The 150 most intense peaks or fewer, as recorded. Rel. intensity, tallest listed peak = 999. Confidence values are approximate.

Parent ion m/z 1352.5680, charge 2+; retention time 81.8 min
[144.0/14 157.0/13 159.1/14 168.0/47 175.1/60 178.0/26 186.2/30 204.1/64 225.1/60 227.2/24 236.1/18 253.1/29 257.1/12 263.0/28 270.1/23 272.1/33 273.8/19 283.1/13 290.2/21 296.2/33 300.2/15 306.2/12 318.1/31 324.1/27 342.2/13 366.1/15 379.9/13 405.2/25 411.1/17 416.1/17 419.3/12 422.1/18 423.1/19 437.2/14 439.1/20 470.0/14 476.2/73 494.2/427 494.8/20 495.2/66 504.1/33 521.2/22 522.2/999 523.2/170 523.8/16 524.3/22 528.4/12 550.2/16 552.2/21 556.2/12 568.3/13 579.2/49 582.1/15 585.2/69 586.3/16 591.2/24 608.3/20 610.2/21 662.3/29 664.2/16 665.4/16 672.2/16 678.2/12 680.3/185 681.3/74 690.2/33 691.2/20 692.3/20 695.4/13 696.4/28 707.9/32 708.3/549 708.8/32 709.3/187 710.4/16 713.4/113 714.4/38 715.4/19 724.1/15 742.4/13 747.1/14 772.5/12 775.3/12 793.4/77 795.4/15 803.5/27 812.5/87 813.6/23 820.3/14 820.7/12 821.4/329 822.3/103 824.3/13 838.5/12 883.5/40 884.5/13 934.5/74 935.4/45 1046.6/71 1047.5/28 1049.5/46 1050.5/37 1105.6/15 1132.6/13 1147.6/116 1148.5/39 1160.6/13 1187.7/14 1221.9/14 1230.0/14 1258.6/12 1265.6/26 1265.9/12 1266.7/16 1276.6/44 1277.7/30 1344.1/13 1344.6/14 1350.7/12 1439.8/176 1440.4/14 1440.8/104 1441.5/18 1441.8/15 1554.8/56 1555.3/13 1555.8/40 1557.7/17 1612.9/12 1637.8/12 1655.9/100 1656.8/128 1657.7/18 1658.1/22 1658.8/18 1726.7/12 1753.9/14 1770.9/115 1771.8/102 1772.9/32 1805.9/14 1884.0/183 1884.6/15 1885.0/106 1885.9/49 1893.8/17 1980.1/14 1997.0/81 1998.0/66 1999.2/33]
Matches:
#1 GN(-nh3)DDHWIIDTDYETYAVQYSC(cam)R - likely, 70%
Neutral mass: 2703.121 Da
Explained peaks: 175.1 -> y1, 253.1 -> b3-NH3, 270.1 -> b3, 405.2 -> y3-NH3, 494.2 -> a5, 504.1 -> b5-H2O, 522.2 -> b5, 523.2 -> b5 M+1, 585.2 -> y4, 586.3 -> y4 M+1, 680.3 -> a6, 690.2 -> b6-H2O, 696.4 -> y5-NH3, 708.3 -> b6, 713.4 -> y5, 714.4 -> y5 M+1, 793.4 -> a7, 803.5 -> b7-H2O, 812.5 -> y6, 813.6 -> y6 M+1, 821.4 -> b7, 822.3 -> b7 M+1, 883.5 -> y7, 884.5 -> y7 M+1, 934.5 -> b8, 935.4 -> b8 M+1, 1046.6 -> y8, 1047.5 -> y8 M+1, 1049.5 -> b9, 1050.5 -> b9 M+1, 1147.6 -> y9, 1148.5 -> y9 M+1, 1265.6 -> b11, 1276.6 -> y10, 1277.7 -> y10 M+1, 1439.8 -> y11, 1554.8 -> y12, 1655.9 -> y13, 1656.8 -> y13 M+1, 1770.9 -> y14, 1771.8 -> y14 M+1, 1884.0 -> y15, 1997.0 -> y16, 1998.0 -> y16 M+1

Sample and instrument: Peptides were generated by digestion with trypsin. Fragmentation type: HCD. Expect fragment mass errors of up to 0.5 m/z.